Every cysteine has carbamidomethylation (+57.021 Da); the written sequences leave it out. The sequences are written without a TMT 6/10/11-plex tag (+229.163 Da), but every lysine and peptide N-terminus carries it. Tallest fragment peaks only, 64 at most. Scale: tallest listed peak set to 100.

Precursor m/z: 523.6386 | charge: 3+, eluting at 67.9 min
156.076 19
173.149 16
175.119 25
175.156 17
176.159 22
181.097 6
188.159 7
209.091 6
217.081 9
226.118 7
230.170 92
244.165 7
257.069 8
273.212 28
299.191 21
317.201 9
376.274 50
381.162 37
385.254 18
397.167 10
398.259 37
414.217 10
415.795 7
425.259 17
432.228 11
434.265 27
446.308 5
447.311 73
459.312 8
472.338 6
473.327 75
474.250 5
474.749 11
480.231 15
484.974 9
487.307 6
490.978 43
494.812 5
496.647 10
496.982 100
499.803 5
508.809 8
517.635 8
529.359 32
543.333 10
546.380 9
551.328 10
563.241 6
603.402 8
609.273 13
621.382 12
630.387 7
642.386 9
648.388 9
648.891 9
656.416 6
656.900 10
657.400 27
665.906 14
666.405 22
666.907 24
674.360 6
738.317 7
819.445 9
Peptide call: S(+79.97)DNIKPK
Estimated confidence: almost certain, 99%
Molecular formula: C58[13C]12H121N13[15N]3O21P
Explained intensity: 29%
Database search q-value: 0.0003
Protein: Survival motor neuron protein (SMN1, Q16637)
Residues: 180-186
Measured neutral mass: 1567.894 Da
Matched peaks: 230.170 cleaved tag, 376.274 y1, 397.167 b1, 414.217 b2-H3PO4, 415.795 y3++, 472.338 y4++, 473.327 y2, 490.978 precursor-H3PO4+++, 499.803 b5-H3PO4++, 517.635 precursor-H2O+++, 529.359 y5++

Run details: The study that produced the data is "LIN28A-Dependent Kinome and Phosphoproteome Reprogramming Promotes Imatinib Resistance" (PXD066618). Species sampled: Homo sapiens. SP3 cleanup, LysC/trypsin digestion, TMT-11plex labelling with pervanadate-treated pTyr booster channel; SH2-superbinder pTyr enrichment then Ti4+-IMAC pSer/pThr enrichment; high-pH reversed-phase fractionation; nanoLC C18 on a Q Exactive Plus in DDA mode. Proteolysis was carried out with trypsin. Note that the data were acquired on Q Exactive Plus with HCD fragmentation.